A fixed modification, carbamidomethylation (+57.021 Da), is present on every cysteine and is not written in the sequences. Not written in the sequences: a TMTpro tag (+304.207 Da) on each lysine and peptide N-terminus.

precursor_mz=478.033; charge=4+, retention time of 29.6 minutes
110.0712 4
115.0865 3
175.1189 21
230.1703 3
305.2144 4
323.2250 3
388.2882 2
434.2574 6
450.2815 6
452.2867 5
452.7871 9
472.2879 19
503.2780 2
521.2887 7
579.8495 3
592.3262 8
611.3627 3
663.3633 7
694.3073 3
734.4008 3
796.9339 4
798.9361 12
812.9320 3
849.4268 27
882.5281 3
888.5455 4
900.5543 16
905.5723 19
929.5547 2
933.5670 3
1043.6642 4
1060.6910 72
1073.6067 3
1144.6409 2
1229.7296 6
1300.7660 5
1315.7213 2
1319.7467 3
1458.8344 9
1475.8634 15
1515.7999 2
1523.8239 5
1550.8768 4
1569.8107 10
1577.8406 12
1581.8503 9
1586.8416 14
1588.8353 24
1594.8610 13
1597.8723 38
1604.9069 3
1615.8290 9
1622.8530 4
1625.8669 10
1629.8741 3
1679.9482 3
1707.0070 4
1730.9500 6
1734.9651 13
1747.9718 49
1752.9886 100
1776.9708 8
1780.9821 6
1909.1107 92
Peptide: ESAAADKRPTVR
Match confidence: 99%
PTMs: only the fixed ones
Molecular formula: C69[13C]14H143N21[15N]4O25
Theoretical neutral mass: 1908.1038 Da
Matched intensity: 40%
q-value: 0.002
Observed mass: 1908.103 Da
Residues the ladder does not order: K7-R8, P9-V11
Identified fragments: [(175.1189, "y1"), (305.2144, "whole tag"), (434.2574, "b1"), (472.2879, "y4"), (503.2780, "b2-H2O"), (521.2887, "b2"), (579.8495, "y7-NH3(2+)"), (592.3262, "b3"), (611.3627, "y5-NH3"), (663.3633, "b4"), (734.4008, "b5"), (849.4268, "b6"), (1043.6642, "y6-NH3"), (1060.6910, "y6"), (1229.7296, "y8-NH3"), (1300.7660, "y9-NH3"), (1458.8344, "y11-NH3"), (1475.8634, "y11"), (1909.1107, "parent")]

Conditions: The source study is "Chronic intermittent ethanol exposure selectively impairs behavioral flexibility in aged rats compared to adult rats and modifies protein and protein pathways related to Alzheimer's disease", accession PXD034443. This sample is of Rattus norvegicus origin. Sample conditions: material: hippocampus; time: young adult (8 weeks old at start); tmt mix: ethanol gavage and water gavage rats; fraction: 1. Protease: trypsin. Spectra from Q Exactive HF.